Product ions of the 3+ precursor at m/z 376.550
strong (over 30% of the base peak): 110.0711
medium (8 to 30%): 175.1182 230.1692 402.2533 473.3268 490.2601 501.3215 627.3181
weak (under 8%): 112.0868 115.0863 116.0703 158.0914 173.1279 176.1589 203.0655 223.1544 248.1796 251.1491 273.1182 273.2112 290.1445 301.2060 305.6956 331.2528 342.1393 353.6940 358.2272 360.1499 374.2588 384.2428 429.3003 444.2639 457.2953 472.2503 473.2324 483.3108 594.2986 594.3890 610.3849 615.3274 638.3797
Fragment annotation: 110.0711 imm(H) | 112.0868 imm(R-NH3) | 158.0914 y1-NH3 | 175.1182 y1 | 203.0655 SD internal | 223.1544 HI-CO internal | 230.1692 tag ion | 251.1491 HI internal | 273.1182 y2-NH3 | 273.2112 a1 | 290.1445 y2 | 301.2060 b1 | 360.1499 y3-NH3 | 374.2588 a2 | 384.2428 b2-H2O | 402.2533 b2 | 472.2503 y4-H2O | 473.2324 y4-NH3 | 473.3268 a3 | 483.3108 b3-H2O | 490.2601 y4 | 501.3215 b3 | 610.3849 a4 | 627.3181 y5 | 638.3797 b4
Candidate: (+229.16)-ATVHISDR
Match confidence: very strong
Chemical formula: C45[13C]4H83N14[15N]O15
Calculated monoisotopic mass: 1126.6298 Da
Backbone bonds with an ion: 6 of 7
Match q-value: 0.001
From protein: Liprin-beta-1/2 coiled-coil domain-containing protein (NEMVEDRAFT_v1g79986, A7RFP7)

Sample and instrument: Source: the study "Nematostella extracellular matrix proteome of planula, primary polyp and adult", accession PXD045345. The sample analysed here came from Nematostella vectensis. The study defines the extracellular matrix proteome (matrisome) of the sea anemone Nematostella vectensis and how it changes across life stages. Decellularized mesoglea from planula larvae (3 dpf), primary polyps (10 dpf) and adults was analysed in biological triplicates by TMT9plex quantitative proteomics with high pH fractionation. Sample conditions: material: decellularized mesoglea (extracellular matrix). The peptides result from digestion with trypsin. Mass spectrometer used: Q Exactive.